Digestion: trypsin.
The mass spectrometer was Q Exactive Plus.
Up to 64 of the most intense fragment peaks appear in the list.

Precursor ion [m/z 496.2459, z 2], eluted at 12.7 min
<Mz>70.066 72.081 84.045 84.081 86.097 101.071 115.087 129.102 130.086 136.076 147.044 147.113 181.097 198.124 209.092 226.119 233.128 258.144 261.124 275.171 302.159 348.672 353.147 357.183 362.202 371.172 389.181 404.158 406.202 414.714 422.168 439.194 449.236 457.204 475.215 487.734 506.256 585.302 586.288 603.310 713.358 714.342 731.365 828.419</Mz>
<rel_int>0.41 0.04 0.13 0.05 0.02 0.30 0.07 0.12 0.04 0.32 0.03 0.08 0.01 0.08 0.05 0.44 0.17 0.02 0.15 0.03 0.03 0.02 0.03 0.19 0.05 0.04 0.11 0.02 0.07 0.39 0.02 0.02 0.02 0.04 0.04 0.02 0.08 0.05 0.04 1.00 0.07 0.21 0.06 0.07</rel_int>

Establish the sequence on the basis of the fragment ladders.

Taking the precursor at m/z 496.2459 with its charge of 2+, we get a neutral mass of 990.477 Da.

For the y series, read from the C-terminus and start from water plus a proton (19.018):
y1 147.113: +128.095 = K
y2 275.171: +128.058 = Q
y3 362.202: +87.031 = S
y4 449.236: +87.034 = S
y5 506.256: +57.020 = G
y6 603.310: +97.054 = P
y7 731.365: +128.055 = Q
y8 828.419: +97.054 = P
Last y ion to whole peptide (MH+): 163.07 = Y

Take a proton (1.007) as the start and read the b series from the N-terminus:
b2 261.124: +260.117 = a gap consistent with L/I + M(+15.99), or P + Y
b3 389.181: +128.057 = Q

Answer: the peptide is YPQPGSSQK, with calculated mass 990.477 Da.

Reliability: near certain
Annotated peaks: 603.310 y6+, 226.119 internal-PQ, 70.066 imm(P), 414.714 y8++, 136.076 imm(Y), 101.071 imm(Q), 714.342 y7-NH3+, 357.183 y7-H2O++, 233.128 a2+, 261.124 b2+, 84.045 imm(Q-NH3), 129.102 y1-H2O+, 389.181 b3+, 198.124 internal-PQ-CO, 147.113 y1+, 506.256 y5+, 713.358 y7-H2O+, 828.419 y8+, 406.202 y8-NH3++, 731.365 y7+, 585.302 y6-H2O+, 84.081 imm(K-NH3), 362.202 y3+, 586.288 y6-NH3+, 371.172 b3-H2O+, 130.086 y1-NH3+, 457.204 internal-PGSSQ, 302.159 y6++, 275.171 y2+, 258.144 y2-NH3+, 449.236 y4+, 487.734 prec-NH3++